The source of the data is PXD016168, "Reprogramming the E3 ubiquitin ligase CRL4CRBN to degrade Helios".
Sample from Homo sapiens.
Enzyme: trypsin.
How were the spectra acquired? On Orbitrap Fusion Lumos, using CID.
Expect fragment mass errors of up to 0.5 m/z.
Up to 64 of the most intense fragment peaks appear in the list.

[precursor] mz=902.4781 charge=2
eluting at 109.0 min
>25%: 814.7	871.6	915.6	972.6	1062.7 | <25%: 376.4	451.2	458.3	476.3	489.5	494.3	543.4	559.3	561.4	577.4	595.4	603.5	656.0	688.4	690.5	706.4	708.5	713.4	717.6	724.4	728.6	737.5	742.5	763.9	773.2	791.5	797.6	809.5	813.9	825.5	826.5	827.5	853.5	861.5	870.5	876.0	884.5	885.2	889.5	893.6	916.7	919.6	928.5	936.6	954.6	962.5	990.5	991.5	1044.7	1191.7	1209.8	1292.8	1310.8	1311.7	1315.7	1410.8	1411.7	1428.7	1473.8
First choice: TGTAYTFFTPNNIK[+229.1629] (prob. 99%)
Formula: C81[13C]4H127N18[15N]O24 | Theoretical neutral mass: 1802.9406 Da | Precursor mass error: +0.6 ppm | Intensity explained: 82% | Bonds covered: 10 of 13 | Organism: Homo sapiens | Observed mass: 1802.942 Da | Residues the ladder does not order: T1-A4
Fragment annotation: y1 376.4, b5-H2O 476.3, y2 489.5, b5 494.3, b6-H2O 577.4, b6 595.4, y3 603.5, y4 717.6, b7-H2O 724.4, y10-H2O 2+ 728.6, y10 2+ 737.5, b7 742.5, y5 814.7, b8-H2O 871.6, b8 889.5, p-H2O 2+ 893.6, y6 915.6, y6 13C 916.7, b9-H2O 972.6, b9 990.5, b9 13C 991.5, y7-H2O 1044.7, y7 1062.7, y8-H2O 1191.7, y8 1209.8, y9 1310.8, y9 13C 1311.7, b12 1315.7, b13-H2O 1410.8, b13 1428.7, y10 1473.8